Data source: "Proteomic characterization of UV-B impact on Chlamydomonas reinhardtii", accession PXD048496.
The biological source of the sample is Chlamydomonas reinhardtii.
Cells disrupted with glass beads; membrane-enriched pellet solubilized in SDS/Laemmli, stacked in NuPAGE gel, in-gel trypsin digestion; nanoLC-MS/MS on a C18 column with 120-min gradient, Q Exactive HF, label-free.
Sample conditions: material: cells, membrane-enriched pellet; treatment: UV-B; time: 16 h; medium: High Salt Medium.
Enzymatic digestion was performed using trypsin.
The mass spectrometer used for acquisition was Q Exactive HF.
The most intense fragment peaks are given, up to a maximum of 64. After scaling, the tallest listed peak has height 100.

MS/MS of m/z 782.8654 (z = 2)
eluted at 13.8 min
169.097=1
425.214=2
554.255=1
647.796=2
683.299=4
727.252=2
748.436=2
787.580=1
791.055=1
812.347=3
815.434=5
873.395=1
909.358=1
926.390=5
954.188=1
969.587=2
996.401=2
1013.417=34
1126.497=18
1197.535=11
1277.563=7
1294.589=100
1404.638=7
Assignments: 425.214: y3 +YSR | 554.255: y4 +E | 683.299: y5 +E | 812.347: y6 +E | 926.390: y7 +N | 1013.417: y8 +S | 1126.497: y9 +L | 1197.535: y10 +A | 1294.589: y11 +P | 647.796: y11²⁺ | 909.358: y7-NH3 | 1277.563: y11-NH3 | 1404.638: y12-H2O | 169.097: internal PA
Peptide matches:
  AAQPALSNEEEYSR (firm, 99%)
PTMs: none
Formula: C65H101N19O26
Monoisotopic mass: 1563.7165 Da
Precursor mass error: -0.2 ppm
Protein match: Serine hydroxymethyltransferase (shmt, Q8W4V3)
Residues: 28-41
Species: Chlamydomonas reinhardtii
Measured neutral mass: 1563.716 Da
Peptide ends: one end was not made by the enzyme
Order taken from the database: A1-Q3, Y12-R14